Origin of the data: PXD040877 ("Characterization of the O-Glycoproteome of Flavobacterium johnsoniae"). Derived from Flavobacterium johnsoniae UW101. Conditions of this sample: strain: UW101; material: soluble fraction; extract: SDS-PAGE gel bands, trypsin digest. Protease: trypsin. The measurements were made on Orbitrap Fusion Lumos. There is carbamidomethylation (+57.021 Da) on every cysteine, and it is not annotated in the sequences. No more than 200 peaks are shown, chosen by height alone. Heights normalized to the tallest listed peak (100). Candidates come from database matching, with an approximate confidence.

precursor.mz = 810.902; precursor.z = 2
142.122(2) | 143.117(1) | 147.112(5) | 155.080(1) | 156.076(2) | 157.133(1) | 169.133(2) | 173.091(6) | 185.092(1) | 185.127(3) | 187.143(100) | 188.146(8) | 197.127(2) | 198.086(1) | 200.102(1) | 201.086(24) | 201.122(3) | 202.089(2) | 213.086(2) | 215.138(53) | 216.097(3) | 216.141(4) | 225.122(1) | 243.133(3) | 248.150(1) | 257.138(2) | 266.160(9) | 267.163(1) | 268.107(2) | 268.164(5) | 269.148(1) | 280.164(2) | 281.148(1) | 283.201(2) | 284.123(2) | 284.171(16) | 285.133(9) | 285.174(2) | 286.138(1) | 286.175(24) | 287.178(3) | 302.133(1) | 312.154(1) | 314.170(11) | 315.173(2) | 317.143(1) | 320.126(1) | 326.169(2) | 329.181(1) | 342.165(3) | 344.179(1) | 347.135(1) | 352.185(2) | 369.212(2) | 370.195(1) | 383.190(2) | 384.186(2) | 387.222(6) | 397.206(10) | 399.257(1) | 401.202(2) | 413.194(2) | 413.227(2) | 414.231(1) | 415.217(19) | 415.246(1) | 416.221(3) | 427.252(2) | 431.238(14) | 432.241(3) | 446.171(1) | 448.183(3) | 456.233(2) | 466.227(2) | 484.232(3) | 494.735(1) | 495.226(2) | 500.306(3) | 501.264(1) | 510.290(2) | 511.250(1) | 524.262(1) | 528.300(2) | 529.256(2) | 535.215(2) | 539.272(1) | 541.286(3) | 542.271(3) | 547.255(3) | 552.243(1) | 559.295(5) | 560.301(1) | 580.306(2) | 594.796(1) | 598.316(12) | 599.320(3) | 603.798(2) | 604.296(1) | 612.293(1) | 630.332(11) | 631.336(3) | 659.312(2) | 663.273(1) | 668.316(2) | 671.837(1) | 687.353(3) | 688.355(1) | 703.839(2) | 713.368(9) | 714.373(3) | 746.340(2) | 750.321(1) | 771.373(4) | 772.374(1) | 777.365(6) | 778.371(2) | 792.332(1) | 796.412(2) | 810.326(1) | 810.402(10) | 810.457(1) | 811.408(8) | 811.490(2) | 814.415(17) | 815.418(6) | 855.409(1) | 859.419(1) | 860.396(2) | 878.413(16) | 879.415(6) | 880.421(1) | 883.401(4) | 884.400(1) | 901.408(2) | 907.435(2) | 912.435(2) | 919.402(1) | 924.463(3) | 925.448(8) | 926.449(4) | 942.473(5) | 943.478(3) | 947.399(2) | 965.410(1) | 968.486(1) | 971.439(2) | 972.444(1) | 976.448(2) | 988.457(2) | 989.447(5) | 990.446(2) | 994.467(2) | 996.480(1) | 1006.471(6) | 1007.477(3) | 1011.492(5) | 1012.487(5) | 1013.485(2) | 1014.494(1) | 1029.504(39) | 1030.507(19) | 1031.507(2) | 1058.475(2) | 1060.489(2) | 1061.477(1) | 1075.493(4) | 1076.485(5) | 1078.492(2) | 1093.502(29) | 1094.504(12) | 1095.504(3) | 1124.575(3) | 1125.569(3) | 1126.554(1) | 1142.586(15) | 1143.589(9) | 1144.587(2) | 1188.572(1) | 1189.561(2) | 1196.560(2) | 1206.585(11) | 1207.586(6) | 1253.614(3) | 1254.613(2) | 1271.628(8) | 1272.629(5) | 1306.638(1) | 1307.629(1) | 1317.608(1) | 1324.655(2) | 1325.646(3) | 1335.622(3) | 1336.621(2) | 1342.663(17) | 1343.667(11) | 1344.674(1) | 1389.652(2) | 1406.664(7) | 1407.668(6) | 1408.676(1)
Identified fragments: 147.112 [y1]; 157.133 [internal IA-CO]; 173.091 [internal AE-CO]; 185.127 [internal IA]; 187.143 [a2]; 188.146 [a2 isotope]; 197.127 [b2-H2O]; 198.086 [internal SQ-H2O]; 200.102 [internal AQ]; 201.086 [internal AE]; 201.122 [internal LS]; 202.089 [internal AE isotope]; 215.138 [b2]; 216.097 [internal SQ]; 216.141 [b2 isotope]; 225.122 [internal EL-H2O]; 243.133 [internal EL]; 257.138 [internal FH-CO]; 266.160 [y2-H2O]; 267.163 [y2-H2O isotope]; 268.164 [b3-H2O]; 284.171 [y2]; 285.133 [internal FH]; 285.174 [y2 isotope]; 286.138 [internal FH isotope]; 286.175 [b3]; 287.178 [b3 isotope]; 314.170 [internal IAE]; 315.173 [internal IAE isotope]; 317.143 [internal SQT]; 320.126 [internal TM(ox)A]; 329.181 [internal LSQ]; 347.135 [internal M(ox)AQ]; 387.222 [a4]; 397.206 [b4-H2O]; 401.202 [internal AELS]; 413.194 [internal QFH]; 413.227 [y3-H2O]; 415.217 [b4]; 416.221 [b4 isotope]; 427.252 [internal IAEL]; 431.238 [y3]; 432.241 [y3 isotope]; 448.183 [internal QTM(ox)A]; 494.735 [y8-H2O^2+]; 495.226 [y8-NH3^2+]; 500.306 [a5]; 510.290 [b5-H2O]; 528.300 [b5]; 541.286 [y4-H2O]; 542.271 [y4-NH3]; 547.255 [y9^2+]; 559.295 [y4]; 560.301 [y4 isotope]; 594.796 [y10-H2O^2+]; 603.798 [y10^2+]; 604.296 [y10^2+ isotope]; 630.332 [y5]; 631.336 [y5 isotope]; 659.312 [y11-H2O^2+]; 668.316 [y11^2+]; 671.837 [y12-CH4SO^2+]; 703.839 [y12^2+]; 713.368 [y6-CH4SO]; 714.373 [y6-CH4SO isotope]; 777.365 [y6]; 778.371 [y6 isotope]; 814.415 [y7-CH4SO]; 815.418 [y7-CH4SO isotope]; 860.396 [y7-H2O]; 878.413 [y7]; 879.415 [y7 isotope]; 880.421 [y7 2nd isotope]; 942.473 [y8-CH4SO]; 943.478 [y8-CH4SO isotope]; 988.457 [y8-H2O]; 989.447 [y8-NH3]; 990.446 [y8-NH3 isotope]; 1006.471 [y8]; 1007.477 [y8 isotope]; 1029.504 [y9-CH4SO]; 1030.507 [y9-CH4SO isotope]; 1031.507 [y9-CH4SO 2nd isotope]; 1075.493 [y9-H2O]; 1076.485 [y9-NH3]; 1093.502 [y9]; 1094.504 [y9 isotope]; 1095.504 [y9 2nd isotope]; 1142.586 [y10-CH4SO]; 1143.589 [y10-CH4SO isotope]; 1144.587 [y10-CH4SO 2nd isotope]; 1188.572 [y10-H2O]; 1189.561 [y10-NH3]; 1206.585 [y10]; 1207.586 [y10 isotope]; 1271.628 [y11-CH4SO]; 1272.629 [y11-CH4SO isotope]; 1317.608 [y11-H2O]; 1335.622 [y11]; 1336.621 [y11 isotope]; 1342.663 [y12-CH4SO]; 1343.667 [y12-CH4SO isotope]; 1344.674 [y12-CH4SO 2nd isotope]; 1406.664 [y12]; 1407.668 [y12 isotope]; 1408.676 [y12 2nd isotope]
Best match: TIAELSQTM(ox)AQFHK [near certain, 99%]
Formula: C70H113N19O23S
Cleavages seen: 12 of 13
Organism: Flavobacterium johnsoniae
Neutral mass: 1619.789 Da
Order taken from the database: T1-I2